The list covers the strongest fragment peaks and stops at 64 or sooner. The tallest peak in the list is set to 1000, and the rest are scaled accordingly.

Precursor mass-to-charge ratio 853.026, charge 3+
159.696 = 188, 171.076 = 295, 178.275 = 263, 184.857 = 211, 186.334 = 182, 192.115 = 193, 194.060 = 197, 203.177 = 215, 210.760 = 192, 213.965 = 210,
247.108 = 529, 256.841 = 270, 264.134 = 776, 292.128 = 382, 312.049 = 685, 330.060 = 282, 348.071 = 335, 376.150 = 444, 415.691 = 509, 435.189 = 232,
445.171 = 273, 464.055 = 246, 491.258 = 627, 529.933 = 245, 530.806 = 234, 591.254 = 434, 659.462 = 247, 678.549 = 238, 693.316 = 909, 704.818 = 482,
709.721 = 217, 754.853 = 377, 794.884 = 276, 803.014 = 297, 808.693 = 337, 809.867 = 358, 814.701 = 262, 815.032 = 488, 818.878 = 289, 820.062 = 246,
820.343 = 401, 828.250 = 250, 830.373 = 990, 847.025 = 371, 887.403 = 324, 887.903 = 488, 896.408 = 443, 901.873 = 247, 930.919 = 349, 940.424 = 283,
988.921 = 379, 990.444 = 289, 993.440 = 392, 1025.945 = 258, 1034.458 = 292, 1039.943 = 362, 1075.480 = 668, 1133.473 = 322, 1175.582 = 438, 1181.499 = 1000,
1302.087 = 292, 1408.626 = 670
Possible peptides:
1. QYTSTSSS(ph)QVNLGMYHSDTNTR, likely
2. QYTSTSS(ph)SQVNLGMYHSDTNTR, unlikely
The fragments leave the site open.
Precursor neutral mass: 2556.056 Da
Peak labels (top candidate): a2 (264.134), b2 (292.128), b3-NH3 (376.150), y7^2 (415.691), y4 (491.258), y10^2 (591.254), y6 (693.316), y12^2 (704.818), y14-NH3^2 (809.867), y7 (830.373), precursor-H2O^3 (847.025), y16-H3PO4^2 (896.408), y15^2 (901.873), y17^2 (988.921), y18-H3PO4^2 (990.444), y8 (993.440), y20^2 (1133.473), y10 (1181.499), y12 (1408.626)

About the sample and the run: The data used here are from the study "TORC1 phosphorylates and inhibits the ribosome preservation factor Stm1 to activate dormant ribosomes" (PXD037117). The study covers Saccharomyces cerevisiae and Homo sapiens. These spectra were measured on Orbitrap Fusion Lumos.